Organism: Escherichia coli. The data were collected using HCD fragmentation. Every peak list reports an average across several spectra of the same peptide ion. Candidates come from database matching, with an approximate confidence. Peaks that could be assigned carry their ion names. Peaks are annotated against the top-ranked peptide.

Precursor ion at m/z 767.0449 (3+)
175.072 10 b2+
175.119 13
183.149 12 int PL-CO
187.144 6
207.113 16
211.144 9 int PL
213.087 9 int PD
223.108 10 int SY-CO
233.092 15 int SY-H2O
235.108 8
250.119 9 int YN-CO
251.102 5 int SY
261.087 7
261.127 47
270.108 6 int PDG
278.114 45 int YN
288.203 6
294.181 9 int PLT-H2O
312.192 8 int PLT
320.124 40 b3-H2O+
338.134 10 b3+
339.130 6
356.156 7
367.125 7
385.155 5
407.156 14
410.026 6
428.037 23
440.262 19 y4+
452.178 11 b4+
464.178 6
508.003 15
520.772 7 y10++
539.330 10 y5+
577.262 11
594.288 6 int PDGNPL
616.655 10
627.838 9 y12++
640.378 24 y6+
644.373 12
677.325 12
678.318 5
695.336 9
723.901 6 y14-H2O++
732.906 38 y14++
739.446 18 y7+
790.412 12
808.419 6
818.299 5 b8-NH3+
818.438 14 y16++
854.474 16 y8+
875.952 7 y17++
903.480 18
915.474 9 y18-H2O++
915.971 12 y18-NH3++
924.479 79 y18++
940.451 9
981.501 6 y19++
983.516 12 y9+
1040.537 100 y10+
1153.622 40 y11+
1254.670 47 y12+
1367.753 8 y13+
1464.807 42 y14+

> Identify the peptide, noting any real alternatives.
SSYNPDGNPLTIGEDVTVGHKV
Match confidence: firm

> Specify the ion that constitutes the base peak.
The peak at m/z 1040.537 is assigned to y10+, which represents the last 10 residues (GEDVTVGHKV), charge 1+.

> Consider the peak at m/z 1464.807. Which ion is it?
That's y14+ at m/z 1464.807, in other words the last 14 residues (PLTIGEDVTVGHKV), charge 1+.